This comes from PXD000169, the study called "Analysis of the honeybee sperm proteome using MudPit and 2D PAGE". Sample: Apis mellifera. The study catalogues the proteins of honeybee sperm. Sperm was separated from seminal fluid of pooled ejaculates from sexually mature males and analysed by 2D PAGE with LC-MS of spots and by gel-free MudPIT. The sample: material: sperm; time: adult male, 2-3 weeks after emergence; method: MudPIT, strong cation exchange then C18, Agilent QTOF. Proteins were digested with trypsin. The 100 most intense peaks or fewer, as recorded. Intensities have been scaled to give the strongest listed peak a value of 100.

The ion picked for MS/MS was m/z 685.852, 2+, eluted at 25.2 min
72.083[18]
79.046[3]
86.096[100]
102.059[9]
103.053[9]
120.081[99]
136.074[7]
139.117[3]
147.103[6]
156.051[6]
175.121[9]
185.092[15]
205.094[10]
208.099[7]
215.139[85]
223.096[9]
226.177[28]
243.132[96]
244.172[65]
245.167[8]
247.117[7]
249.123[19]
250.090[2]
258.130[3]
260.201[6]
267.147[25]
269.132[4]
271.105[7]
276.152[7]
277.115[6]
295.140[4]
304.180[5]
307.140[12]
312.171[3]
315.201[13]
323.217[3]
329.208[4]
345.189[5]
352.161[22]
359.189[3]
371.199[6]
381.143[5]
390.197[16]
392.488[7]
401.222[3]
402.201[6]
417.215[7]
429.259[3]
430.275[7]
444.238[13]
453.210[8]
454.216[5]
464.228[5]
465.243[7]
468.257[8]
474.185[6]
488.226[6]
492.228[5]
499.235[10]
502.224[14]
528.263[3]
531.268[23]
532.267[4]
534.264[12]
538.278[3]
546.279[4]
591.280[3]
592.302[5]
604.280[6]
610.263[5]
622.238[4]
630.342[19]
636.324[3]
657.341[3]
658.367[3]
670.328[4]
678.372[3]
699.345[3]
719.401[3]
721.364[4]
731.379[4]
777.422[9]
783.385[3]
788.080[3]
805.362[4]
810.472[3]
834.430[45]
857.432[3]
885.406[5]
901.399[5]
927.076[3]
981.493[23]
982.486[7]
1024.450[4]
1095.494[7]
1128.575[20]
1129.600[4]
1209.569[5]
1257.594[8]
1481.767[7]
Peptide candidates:
1. IEFFGFVSEAPK | almost certain
Mods: none
Calculated monoisotopic mass: 1369.6918 Da
Cleavages seen: 10 of 11
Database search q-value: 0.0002
From protein: Uncharacterized protein LOC102654206 (102654206, A0A7M7GRQ1)
Protein positions: 148-159
Taxon: Apis mellifera
Assigned peaks:
Imm-V 72.08
Imm-L/I 86.10
Imm-F 120.08
FG internal 205.09
a2 215.14
b2 243.13
y2 244.17
EF-CO internal 249.12
FF-CO internal 267.15
EF internal 277.12
FF internal 295.14
y3 315.20
FFG internal 352.16
b3 390.20
y4 444.24
FFGF internal 499.24
y5 531.27
y5 iso1 532.27
y6 630.34
y7 777.42
y8 834.43
y9 981.49
y9 iso1 982.49
y10 1128.58
y11 1257.59